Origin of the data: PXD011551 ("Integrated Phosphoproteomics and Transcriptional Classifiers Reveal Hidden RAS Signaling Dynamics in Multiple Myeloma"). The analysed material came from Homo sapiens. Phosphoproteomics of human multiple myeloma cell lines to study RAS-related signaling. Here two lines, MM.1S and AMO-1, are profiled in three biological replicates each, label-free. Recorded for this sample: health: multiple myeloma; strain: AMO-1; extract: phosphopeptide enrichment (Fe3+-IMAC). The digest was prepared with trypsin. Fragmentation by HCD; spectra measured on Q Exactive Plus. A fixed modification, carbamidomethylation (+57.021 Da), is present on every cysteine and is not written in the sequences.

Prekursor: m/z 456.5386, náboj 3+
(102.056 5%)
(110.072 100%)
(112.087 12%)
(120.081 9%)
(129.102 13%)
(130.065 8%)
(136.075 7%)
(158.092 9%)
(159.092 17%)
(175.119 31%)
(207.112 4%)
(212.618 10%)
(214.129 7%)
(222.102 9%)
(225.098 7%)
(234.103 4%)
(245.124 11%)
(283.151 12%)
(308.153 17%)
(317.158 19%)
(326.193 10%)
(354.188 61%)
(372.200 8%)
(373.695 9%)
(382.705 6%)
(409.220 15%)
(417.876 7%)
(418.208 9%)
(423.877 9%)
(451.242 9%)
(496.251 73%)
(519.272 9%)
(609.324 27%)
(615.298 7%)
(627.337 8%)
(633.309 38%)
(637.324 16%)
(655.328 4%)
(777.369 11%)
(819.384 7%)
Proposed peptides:
1. RGS(ph)APWHSFSR (99%)
Elemental formula: C57H83N20O18P
Monoisotopic mass: 1366.5932 Da
Precursor mass error: +0.6 ppm
Bond coverage: 6 of 10
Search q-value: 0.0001
Protein's organism: Homo sapiens
Residues whose order the peaks leave open: R1-G2, S3-P5, F9-S10
Assignments:
immonium H 110.072
immonium R-NH3 112.087
immonium F 120.081
y(1)-NH3 158.092
immonium W 159.092
y(1) 175.119
b(2) 214.129
int HS 225.098
y(2)-NH3 245.124
b(3)-H3PO4 283.151
y(5)-H2O++ 308.153
y(5)++ 317.158
b(4)-H3PO4 354.188
y(3) 409.220
p-H3PO4+++ 423.877
b(5)-H3PO4 451.242
y(4) 496.251
y(5)-H2O 615.298
y(5) 633.309
b(6)-H3PO4 637.324
y(6) 819.384